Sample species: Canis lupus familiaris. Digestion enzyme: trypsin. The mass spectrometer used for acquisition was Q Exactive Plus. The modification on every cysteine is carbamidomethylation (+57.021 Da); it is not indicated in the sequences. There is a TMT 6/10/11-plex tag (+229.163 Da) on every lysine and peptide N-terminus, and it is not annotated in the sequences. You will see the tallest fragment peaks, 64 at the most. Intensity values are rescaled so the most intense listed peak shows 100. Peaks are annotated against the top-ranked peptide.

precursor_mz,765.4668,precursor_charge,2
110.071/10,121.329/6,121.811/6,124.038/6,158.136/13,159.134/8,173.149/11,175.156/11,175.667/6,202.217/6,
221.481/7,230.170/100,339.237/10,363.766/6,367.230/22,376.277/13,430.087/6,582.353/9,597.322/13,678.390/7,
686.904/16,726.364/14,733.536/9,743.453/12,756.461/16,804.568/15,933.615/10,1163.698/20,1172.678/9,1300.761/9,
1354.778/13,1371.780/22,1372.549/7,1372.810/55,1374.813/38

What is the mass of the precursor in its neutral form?
A neutral mass of 1528.919 Da follows from (m/z − 1.00728) × 2.

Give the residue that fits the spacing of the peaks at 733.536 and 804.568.
Taking the difference yields 71.032, in agreement with alanine (A), residue mass 71.037.

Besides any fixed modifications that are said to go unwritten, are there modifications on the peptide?
Negative.

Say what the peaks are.
y1 +K 376.28, y2 +K 733.54, y3 +A 804.57, y4 +E 933.62, y6 +TE 1163.70, y6²⁺ 582.35, b1 +H 367.23, b3 +TE 597.32, b4 +E 726.36, a1 339.24, p-H2O²⁺ 756.46, imm H 110.07, intact tag 230.17

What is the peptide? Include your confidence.
HTEEAKK (98%)